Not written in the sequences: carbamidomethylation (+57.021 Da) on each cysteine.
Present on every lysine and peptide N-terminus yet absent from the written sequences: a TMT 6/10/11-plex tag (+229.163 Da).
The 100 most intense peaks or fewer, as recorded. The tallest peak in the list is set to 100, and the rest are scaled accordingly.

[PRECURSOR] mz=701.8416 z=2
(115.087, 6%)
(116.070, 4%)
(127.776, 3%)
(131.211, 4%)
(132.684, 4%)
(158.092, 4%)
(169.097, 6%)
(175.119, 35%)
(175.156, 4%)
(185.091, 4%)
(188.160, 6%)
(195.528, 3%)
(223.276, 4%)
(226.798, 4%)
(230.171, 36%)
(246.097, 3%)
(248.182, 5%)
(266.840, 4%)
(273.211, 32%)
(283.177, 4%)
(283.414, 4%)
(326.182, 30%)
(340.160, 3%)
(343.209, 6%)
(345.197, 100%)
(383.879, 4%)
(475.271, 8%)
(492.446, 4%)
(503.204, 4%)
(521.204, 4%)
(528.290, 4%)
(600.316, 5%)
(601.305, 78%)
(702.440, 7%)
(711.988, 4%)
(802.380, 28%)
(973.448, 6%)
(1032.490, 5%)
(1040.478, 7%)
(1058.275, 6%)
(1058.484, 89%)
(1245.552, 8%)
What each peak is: 158.092 = y1-17, 169.097 = internal PA, 175.119 = y1, 185.091 = internal PS, 230.171 = cleaved tag, 326.182 = y3-17, 343.209 = y3, 345.197 = b1, 600.316 = b4, 601.305 = y7, 802.380 = b6, 973.448 = b9, 1040.478 = y12-18, 1058.484 = y12
Top candidate: DPSASN(+0.98)GGGSPAR (firm, 99%)
PTMs: deamidation on N6; Theoretical neutral mass: 1401.6687 Da; Intensity explained: 74%; Backbone bonds with an ion: 6 of 12; Taxon: Homo sapiens; Neutral mass: 1401.669 Da; Residues whose order the peaks leave open: P2-A4, S5-N6, P11-A12

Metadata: Material from Homo sapiens was analysed. Sample conditions: strain: HepaRG. Proteins were cut into peptides with trypsin.